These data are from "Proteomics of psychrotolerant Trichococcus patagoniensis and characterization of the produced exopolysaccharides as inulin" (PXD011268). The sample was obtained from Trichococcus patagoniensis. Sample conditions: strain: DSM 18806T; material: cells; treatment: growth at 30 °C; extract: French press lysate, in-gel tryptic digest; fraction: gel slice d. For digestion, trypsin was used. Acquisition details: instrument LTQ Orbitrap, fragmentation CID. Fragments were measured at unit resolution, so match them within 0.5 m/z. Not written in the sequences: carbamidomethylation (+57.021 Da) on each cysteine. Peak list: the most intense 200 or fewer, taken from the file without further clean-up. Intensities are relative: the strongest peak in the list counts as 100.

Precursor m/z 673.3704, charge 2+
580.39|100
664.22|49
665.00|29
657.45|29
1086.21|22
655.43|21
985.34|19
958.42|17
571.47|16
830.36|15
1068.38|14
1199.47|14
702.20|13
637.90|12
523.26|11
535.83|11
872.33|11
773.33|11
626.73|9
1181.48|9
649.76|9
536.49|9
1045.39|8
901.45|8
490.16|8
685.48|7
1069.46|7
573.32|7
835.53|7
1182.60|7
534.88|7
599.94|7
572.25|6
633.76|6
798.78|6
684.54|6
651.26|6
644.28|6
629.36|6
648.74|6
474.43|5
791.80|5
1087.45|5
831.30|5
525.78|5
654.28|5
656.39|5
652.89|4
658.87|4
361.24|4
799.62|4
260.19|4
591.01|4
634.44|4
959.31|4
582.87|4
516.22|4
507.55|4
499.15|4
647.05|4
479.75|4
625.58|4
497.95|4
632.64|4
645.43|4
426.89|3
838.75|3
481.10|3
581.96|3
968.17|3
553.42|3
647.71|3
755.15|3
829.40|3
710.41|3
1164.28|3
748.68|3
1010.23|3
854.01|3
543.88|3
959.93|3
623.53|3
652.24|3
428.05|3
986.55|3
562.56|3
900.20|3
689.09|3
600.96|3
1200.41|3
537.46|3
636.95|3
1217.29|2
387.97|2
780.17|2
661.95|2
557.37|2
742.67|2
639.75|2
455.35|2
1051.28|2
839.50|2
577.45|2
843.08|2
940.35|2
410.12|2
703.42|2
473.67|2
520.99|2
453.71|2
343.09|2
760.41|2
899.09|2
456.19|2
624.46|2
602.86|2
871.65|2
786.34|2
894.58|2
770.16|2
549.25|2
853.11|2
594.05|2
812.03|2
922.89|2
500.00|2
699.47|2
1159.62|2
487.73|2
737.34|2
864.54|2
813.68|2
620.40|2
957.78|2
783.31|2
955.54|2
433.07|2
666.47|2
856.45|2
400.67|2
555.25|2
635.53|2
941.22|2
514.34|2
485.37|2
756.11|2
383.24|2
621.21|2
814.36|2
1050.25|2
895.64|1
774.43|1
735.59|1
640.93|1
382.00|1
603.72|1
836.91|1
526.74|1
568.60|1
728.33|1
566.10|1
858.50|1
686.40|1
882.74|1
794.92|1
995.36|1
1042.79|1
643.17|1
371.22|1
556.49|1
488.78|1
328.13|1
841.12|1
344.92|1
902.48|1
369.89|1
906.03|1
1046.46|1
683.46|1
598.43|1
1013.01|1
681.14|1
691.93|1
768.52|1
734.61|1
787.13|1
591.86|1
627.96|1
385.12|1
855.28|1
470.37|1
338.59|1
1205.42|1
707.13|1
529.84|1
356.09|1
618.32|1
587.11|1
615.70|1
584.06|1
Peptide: ADNSGAKEVLTIK
P(correct): 99%
Runners-up: none close
Mods: none
Chemical formula: C57H100N16O21
Monoisotopic mass: 1344.7249 Da
Explained intensity: 37%
Cleavages seen: 11 of 12
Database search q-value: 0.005
Species: Trichococcus patagoniensis
Specificity: one end was not made by the enzyme
Stretches of unproven order: T11-I12
Annotation: 387.97 b4; 523.26 y10++; 573.32 y5; 580.39 y11++; 637.90 y12++; 664.22 precursor-H2O++; 702.20 y6; 755.15 b8-H2O; 756.11 b8-H2O 13C; 773.33 b8; 774.43 b8 13C; 830.36 y7; 831.30 y7 13C; 872.33 b9; 901.45 y8; 902.48 y8 13C; 958.42 y9; 959.31 y9 13C; 985.34 b10; 1045.39 y10; 1046.46 y10 13C; 1068.38 b11-H2O; 1181.48 b12-H2O; 1182.60 b12-H2O 13C; 1199.47 b12; 1200.41 b12 13C